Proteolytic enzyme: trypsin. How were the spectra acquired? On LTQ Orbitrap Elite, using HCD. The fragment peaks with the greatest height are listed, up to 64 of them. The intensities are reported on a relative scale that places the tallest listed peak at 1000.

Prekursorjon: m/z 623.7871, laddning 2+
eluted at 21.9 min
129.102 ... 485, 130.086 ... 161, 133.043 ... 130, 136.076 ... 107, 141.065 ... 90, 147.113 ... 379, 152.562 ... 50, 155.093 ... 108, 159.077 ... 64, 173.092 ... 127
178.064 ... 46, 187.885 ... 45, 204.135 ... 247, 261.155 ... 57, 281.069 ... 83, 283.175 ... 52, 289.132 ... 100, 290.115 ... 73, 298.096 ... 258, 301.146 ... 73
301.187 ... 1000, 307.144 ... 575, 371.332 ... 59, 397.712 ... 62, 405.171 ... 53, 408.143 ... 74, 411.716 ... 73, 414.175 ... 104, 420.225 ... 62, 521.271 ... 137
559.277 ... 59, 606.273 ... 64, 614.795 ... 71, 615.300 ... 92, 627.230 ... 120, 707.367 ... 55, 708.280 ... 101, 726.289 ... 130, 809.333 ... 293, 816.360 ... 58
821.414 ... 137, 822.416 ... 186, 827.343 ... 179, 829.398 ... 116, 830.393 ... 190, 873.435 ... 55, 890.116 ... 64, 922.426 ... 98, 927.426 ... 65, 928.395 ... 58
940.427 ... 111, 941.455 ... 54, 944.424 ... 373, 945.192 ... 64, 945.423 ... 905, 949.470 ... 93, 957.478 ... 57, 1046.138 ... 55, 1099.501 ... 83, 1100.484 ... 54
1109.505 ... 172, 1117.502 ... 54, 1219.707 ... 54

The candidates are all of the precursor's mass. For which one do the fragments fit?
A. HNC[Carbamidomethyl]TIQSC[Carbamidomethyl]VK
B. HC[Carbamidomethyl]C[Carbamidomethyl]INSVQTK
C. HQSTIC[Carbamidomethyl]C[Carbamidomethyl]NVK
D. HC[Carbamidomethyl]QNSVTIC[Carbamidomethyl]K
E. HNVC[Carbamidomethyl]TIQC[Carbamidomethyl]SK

D, i.e. HC[Carbamidomethyl]QNSVTIC[Carbamidomethyl]K. The b and y ion matches total 2 for A, 4 for B, 2 for C, 14 for D and 2 for E.

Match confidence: very strong, 99%
Labelled peaks: 129.102 = y(1)-H2O+, 130.086 = y(1)-NH3+, 133.043 = Imm-C(cam), 147.113 = y(1)+, 289.132 = y(2)-H2O+, 290.115 = y(2)-NH3+, 298.096 = b(2)+, 307.144 = y(2)+, 405.171 = b(7)-H2O++, 408.143 = b(3)-H2O+, 414.175 = b(7)++, 420.225 = y(3)+, 521.271 = y(4)+, 627.230 = b(5)+, 707.367 = y(6)+, 708.280 = b(6)-H2O+, 726.289 = b(6)+, 809.333 = b(7)-H2O+, 821.414 = y(7)+, 827.343 = b(7)+, 922.426 = b(8)-H2O+, 940.427 = b(8)+, 949.470 = y(8)+, 1109.505 = y(9)+